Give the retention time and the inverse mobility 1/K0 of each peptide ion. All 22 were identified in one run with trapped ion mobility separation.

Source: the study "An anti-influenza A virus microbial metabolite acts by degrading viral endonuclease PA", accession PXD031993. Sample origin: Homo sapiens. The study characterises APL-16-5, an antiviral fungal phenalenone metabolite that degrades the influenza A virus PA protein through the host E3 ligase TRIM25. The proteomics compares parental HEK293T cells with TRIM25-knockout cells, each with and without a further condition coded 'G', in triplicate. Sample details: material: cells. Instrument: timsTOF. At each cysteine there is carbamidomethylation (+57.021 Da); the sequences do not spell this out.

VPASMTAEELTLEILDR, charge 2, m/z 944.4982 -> 1/K0 1.157, RT 83.1 min
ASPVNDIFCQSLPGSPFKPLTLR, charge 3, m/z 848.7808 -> 1/K0 0.981, RT 77.6 min
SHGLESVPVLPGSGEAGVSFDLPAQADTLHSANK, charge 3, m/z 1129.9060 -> 1/K0 1.109, RT 63.9 min
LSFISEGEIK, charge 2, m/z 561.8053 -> 1/K0 0.898, RT 46.7 min
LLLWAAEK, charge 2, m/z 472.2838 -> 1/K0 0.816, RT 53.9 min
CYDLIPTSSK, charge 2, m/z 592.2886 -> 1/K0 0.884, RT 36.4 min
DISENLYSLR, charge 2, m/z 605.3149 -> 1/K0 0.918, RT 49.2 min
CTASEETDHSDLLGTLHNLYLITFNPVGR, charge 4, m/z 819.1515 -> 1/K0 0.876, RT 85.0 min
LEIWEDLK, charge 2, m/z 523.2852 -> 1/K0 0.867, RT 57.6 min
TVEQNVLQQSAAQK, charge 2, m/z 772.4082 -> 1/K0 1.026, RT 23.3 min
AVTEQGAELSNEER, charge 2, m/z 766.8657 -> 1/K0 1.004, RT 15.2 min
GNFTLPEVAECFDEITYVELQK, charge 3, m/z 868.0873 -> 1/K0 1.057, RT 87.9 min
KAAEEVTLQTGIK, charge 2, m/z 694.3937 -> 1/K0 0.993, RT 23.0 min
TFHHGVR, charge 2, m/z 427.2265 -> 1/K0 0.792, RT 6.1 min
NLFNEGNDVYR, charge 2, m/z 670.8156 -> 1/K0 0.951, RT 38.9 min
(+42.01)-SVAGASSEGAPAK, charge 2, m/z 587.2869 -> 1/K0 0.906, RT 12.0 min
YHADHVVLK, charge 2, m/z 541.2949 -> 1/K0 0.897, RT 9.3 min
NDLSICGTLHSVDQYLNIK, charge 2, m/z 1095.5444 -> 1/K0 1.320, RT 76.0 min
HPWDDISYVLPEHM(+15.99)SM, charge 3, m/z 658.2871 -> 1/K0 0.842, RT 67.5 min
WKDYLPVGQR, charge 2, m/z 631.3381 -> 1/K0 0.949, RT 35.3 min
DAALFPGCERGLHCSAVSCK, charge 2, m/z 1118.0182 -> 1/K0 1.350, RT 43.1 min
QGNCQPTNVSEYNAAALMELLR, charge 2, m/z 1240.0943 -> 1/K0 1.283, RT 82.1 min